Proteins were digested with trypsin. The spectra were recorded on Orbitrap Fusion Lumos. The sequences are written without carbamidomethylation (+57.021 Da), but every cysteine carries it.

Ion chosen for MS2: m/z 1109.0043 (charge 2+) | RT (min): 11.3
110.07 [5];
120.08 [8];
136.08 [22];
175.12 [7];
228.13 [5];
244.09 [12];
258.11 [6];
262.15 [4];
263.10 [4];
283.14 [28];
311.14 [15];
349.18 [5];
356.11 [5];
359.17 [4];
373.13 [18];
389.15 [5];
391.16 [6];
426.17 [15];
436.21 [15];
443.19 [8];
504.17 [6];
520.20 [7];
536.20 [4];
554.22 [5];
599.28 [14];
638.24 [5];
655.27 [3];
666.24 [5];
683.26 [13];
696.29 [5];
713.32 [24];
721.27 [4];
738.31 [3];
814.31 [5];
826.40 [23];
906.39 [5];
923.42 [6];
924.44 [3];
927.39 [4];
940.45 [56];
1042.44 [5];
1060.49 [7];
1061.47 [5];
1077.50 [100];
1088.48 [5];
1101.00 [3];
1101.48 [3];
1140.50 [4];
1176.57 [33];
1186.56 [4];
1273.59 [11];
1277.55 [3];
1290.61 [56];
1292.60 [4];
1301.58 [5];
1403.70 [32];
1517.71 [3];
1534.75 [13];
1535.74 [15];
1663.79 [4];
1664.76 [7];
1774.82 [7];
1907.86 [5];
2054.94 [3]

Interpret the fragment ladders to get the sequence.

Precursor m/z 1109.0043 at 2+ works out to 2215.994 Da neutral mass.

Starting from water plus a proton (19.018), the y series reads from the C-terminus:
y1 175.12: +156.10 = R
y2 262.15: +87.03 = S
y3 349.18: +87.03 = S
y4 436.21: +87.03 = S
y5 599.28: +163.07 = Y
y6 713.32: +114.04 = N
y7 826.40: +113.08 = L/I
y8 940.45: +114.05 = N
y9 1077.50: +137.05 = H
y10 1176.57: +99.07 = V
y11 1290.61: +114.04 = N
y12 1403.70: +113.09 = L/I
y13 1534.75: +131.05 = M
y14 1663.79: +129.04 = E
Gap from the last y ion to MH+: 553.21 = an open gap

b ions: N-terminus first, starting mass one proton (1.007):
b2 311.14: +310.13 = a gap (could be F + Y, in either order)
b3 426.17: +115.03 = D
b4 554.22: +128.05 = Q
b5 683.26: +129.04 = E
b6 814.31: +131.05 = M
b7 927.39: +113.08 = L/I
b9 1140.50: +213.11 = a gap (could be G + R, or N + V, in either order)
b10 1277.55: +137.05 = H

Combined: (310.13 Da)DQEMLNVHNLNYSSSR. These steps give only the mass of each gap. L stands for leucine or isoleucine, which have the same mass.

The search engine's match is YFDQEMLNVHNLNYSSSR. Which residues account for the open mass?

YF weighs 310.132, for the gap of 310.13.
Whole peptide: calculated 2215.996 Da, measured 2215.994.

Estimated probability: 99%
Fragment assignments: imm(H) (110.07) | imm(F) (120.08) | imm(Y) (136.08) | y1 (175.12) | int LN (228.13) | int DQ (244.09) | int QE (258.11) | y2 (262.15) | int FD (263.10) | a2 (283.14) | b2 (311.14) | y3 (349.18) | int MLN (359.17) | int DQE (373.13) | int QEM (389.15) | int FDQ (391.16) | b3 (426.17) | y4 (436.21) | int DQEM (504.17) | int FDQE (520.20) | b4 (554.22) | y5 (599.28) | a5 (655.27) | b5-NH3 (666.24) | b5 (683.26) | y6 (713.32) | b6 (814.31) | y7 (826.40) | y8-NH3 (923.42) | b7 (927.39) | y8 (940.45) | y9-NH3 (1060.49) | y9 (1077.50) | b9 (1140.50) | y10 (1176.57) | y11-NH3 (1273.59) | b10 (1277.55) | y11 (1290.61) | y12 (1403.70) | y13-NH3 (1517.71) | y13 (1534.75) | y14 (1663.79) | y15-NH3 (1774.82)